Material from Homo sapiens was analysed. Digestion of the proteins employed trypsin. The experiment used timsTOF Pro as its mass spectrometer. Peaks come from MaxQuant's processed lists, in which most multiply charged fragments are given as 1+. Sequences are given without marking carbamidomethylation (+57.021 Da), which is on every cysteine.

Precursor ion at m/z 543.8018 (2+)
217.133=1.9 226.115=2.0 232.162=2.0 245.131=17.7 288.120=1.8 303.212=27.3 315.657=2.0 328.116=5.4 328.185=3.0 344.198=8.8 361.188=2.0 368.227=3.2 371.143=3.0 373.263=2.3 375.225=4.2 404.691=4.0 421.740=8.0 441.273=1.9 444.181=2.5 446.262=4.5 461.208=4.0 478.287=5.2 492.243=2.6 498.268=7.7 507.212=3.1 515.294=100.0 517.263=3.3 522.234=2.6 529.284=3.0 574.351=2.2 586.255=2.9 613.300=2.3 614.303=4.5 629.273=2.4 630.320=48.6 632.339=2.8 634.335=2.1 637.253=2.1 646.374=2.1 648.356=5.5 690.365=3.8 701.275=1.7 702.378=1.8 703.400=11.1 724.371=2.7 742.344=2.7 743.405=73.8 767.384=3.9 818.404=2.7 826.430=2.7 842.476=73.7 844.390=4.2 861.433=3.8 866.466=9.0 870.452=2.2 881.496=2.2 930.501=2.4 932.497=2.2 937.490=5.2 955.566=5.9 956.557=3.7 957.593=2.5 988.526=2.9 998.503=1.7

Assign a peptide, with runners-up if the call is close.
MLVIDPDKR
Conf.: very high, 99%

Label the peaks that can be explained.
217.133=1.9 [a2] 226.115=2.0 [none] 232.162=2.0 [none] 245.131=17.7 [b2] 288.120=1.8 [none] 303.212=27.3 [y2] 315.657=2.0 [none] 328.116=5.4 [DPD internal] 328.185=3.0 [VID internal] 344.198=8.8 [b3] 361.188=2.0 [none] 368.227=3.2 [none] 371.143=3.0 [none] 373.263=2.3 [none] 375.225=4.2 [none] 404.691=4.0 [none] 421.740=8.0 [y7^2] 441.273=1.9 [LVID internal] 444.181=2.5 [none] 446.262=4.5 [none] 461.208=4.0 [none] 478.287=5.2 [y8^2] 492.243=2.6 [none] 498.268=7.7 [y4-NH3] 507.212=3.1 [none] 515.294=100.0 [y4] 517.263=3.3 [none] 522.234=2.6 [none] 529.284=3.0 [none] 574.351=2.2 [none] 586.255=2.9 [none] 613.300=2.3 [y5-NH3] 614.303=4.5 [none] 629.273=2.4 [none] 630.320=48.6 [y5] 632.339=2.8 [none] 634.335=2.1 [none] 637.253=2.1 [none] 646.374=2.1 [none] 648.356=5.5 [none] 690.365=3.8 [none] 701.275=1.7 [none] 702.378=1.8 [none] 703.400=11.1 [none] 724.371=2.7 [none] 742.344=2.7 [none] 743.405=73.8 [y6] 767.384=3.9 [none] 818.404=2.7 [none] 826.430=2.7 [none] 842.476=73.7 [y7] 844.390=4.2 [none] 861.433=3.8 [none] 866.466=9.0 [none] 870.452=2.2 [none] 881.496=2.2 [none] 930.501=2.4 [none] 932.497=2.2 [none] 937.490=5.2 [none] 955.566=5.9 [y8] 956.557=3.7 [none] 957.593=2.5 [none] 988.526=2.9 [none] 998.503=1.7 [none]

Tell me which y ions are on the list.
y2, y4, y5, y6, y7 and y8.

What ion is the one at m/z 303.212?
Peak at m/z 303.212, assigned y2: the last 2 residues (KR), charge 1+.